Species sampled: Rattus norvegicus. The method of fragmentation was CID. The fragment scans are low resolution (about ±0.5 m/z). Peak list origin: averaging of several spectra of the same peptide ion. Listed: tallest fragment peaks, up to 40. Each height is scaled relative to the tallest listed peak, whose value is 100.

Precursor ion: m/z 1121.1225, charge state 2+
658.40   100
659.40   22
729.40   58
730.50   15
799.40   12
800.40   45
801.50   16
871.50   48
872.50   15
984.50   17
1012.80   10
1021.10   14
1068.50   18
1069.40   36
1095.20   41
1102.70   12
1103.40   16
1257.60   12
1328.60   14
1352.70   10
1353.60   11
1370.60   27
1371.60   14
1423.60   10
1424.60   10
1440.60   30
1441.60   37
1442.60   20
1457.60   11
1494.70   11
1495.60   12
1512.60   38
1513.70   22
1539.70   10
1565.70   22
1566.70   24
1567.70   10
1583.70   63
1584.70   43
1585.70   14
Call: LSPLLFLENTEIAAAPLAETK
Certainty: good
Formula: C103H169N23O32
Matched intensity: 80%
Order taken from the database: L1-S2, P3-L7, N9-E11, P16-K21
Annotated peaks: 658.40: y6 | 729.40: y7 | 800.40: y8 | 871.50: y9 | 984.50: y10 | 1328.60: y13 | 1457.60: y14 | 1021.10: y19++ | 1257.60: b11 | 1370.60: b12 | 1441.60: b13 | 1512.60: b14 | 1583.70: b15 | 1352.70: b12-H2O | 1353.60: b12-NH3 | 1423.60: b13-H2O | 1494.70: b14-H2O | 1495.60: b14-NH3 | 1565.70: b15-H2O | 1566.70: b15-NH3 | 659.40: y6 M+1 | 730.50: y7 M+1 | 801.50: y8 M+1 | 872.50: y9 M+1 | 1371.60: b12 M+1 | 1424.60: b13-H2O M+1 | 1442.60: b13 M+1 | 1513.70: b14 M+1 | 1567.70: b15-NH3 M+1 | 1584.70: b15 M+1